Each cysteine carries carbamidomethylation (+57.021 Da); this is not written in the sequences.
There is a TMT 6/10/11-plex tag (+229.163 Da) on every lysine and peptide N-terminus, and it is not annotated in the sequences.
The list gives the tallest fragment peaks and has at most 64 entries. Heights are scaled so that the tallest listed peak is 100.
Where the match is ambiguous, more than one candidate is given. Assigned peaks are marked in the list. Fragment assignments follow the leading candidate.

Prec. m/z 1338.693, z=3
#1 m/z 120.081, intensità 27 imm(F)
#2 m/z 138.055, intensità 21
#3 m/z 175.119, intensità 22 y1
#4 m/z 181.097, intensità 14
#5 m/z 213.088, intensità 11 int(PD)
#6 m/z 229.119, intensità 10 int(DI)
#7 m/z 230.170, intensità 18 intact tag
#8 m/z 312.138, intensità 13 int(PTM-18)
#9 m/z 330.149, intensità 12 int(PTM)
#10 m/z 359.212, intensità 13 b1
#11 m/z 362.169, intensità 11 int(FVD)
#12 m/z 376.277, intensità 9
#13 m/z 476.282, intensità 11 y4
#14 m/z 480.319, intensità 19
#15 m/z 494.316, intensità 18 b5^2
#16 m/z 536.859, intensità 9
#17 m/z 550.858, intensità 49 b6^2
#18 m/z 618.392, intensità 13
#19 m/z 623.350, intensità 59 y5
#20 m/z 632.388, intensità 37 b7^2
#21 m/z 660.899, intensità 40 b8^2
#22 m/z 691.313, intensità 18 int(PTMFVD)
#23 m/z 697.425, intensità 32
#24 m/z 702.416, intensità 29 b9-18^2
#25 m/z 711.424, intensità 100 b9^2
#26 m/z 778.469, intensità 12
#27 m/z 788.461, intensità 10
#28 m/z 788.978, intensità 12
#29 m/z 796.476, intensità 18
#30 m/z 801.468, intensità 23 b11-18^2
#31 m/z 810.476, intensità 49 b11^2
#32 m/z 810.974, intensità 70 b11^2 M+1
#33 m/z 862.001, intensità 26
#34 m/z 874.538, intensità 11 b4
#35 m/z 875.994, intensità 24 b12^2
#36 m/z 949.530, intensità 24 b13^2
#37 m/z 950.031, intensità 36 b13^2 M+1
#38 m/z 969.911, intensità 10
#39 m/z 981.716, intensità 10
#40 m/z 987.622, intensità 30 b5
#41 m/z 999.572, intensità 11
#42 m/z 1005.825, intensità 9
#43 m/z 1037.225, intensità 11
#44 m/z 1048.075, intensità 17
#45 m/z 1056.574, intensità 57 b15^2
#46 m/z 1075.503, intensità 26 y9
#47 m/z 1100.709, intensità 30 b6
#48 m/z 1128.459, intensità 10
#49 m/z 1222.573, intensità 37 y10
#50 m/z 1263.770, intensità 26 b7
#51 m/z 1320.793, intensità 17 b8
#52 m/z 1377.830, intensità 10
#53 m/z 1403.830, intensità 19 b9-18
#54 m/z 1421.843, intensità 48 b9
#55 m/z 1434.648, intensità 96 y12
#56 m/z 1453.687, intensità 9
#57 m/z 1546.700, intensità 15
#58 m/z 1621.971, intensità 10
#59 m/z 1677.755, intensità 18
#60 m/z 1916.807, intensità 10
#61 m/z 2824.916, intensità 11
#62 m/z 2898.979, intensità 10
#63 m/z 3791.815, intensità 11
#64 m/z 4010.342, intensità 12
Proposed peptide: EKGTLLYGTPTMFVDILNQPDFSSYDFTSIR
Estimated probability: 0.99
Alternative assignments: none in contention
Intensity explained: 74%
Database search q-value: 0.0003
Source protein: Medium-chain acyl-CoA ligase ACSF2, mitochondrial (Acsf2, Q8VCW8)
Location: 348-378
Taxon: Mus musculus
Measured neutral mass: 4013.057 Da
Order taken from the database: K2-T4, P10-T11, V14-D15, I16-Q19, P20-D21, S23-D26, T28-I30

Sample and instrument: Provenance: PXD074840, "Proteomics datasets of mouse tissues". Sample species: Mus musculus. Conditions of this sample: strain: C57BL/6N; sex: male and female mixed in TMT set. The sample was digested using trypsin. The measurements used Orbitrap Exploris 240 as the mass spectrometer and HCD for fragmentation.